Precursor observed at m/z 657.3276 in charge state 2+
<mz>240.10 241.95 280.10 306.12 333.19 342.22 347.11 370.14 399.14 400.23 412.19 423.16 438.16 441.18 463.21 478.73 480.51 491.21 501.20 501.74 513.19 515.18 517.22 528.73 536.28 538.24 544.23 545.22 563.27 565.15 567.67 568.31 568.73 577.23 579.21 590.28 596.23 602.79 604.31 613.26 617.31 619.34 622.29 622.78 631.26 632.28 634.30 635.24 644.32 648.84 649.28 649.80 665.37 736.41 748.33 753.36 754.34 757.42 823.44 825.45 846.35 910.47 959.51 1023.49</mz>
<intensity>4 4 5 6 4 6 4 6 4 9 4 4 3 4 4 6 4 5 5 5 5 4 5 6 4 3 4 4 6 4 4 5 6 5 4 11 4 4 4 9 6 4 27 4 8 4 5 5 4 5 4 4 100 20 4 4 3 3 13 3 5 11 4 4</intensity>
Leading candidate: RFYVVAC[Propionamide]DNR (confidence 85%) or anything else (confidence 15%)
Modified residues: propionamide on C7
Chemical formula: C57H88N18O16S
Share of listed intensity explained: 34%
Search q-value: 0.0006
From protein: Eosinophil cationic protein (RNASE3, P12724)
Taxon: Homo sapiens
Stretches of unproven order: R1-V4, D8-R10
Fragment ions:
| m/z | ion |
|---|---|
| 649.28 | y5 |
| 748.33 | y6 |
| 665.37 | b5 |
| 333.19 | b5^2+ |
| 736.41 | b6 |
| 910.47 | b7 |
| 631.26 | y5-H2O |

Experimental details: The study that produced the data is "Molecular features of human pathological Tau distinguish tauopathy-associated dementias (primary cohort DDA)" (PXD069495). This sample is of Homo sapiens origin. Sample conditions: material: cerebral cortex; clinical group: Alzheimer disease; extract: sarkosyl-insoluble fraction. The protease used was trypsin. Note that the instrument was timsTOF Pro.